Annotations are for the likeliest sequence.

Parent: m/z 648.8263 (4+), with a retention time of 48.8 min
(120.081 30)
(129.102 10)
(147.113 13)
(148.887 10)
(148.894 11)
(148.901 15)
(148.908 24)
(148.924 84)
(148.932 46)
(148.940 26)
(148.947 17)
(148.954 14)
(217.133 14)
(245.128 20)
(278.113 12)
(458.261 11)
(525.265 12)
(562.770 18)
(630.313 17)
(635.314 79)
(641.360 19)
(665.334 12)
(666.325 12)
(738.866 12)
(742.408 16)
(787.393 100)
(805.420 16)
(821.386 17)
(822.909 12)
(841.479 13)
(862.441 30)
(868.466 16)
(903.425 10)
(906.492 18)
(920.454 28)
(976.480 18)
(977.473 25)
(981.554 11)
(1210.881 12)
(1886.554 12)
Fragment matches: y11²⁺ (665.334), y12²⁺ (738.866), y13²⁺ (787.393), y13³⁺ (525.265), b7 (821.386), b8 (920.454), b8-NH3 (903.425), imm(F) (120.081)
ID: LM(ox)EFLGNVVPFVSEMDKIHNTR
Confidence in the match: 60%
Observed mass: 2591.276 Da

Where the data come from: This one is from Prevotella intermedia ATCC 25611 = DSM 20706. The protease here was trypsin. Instrument of acquisition: Orbitrap Fusion Lumos.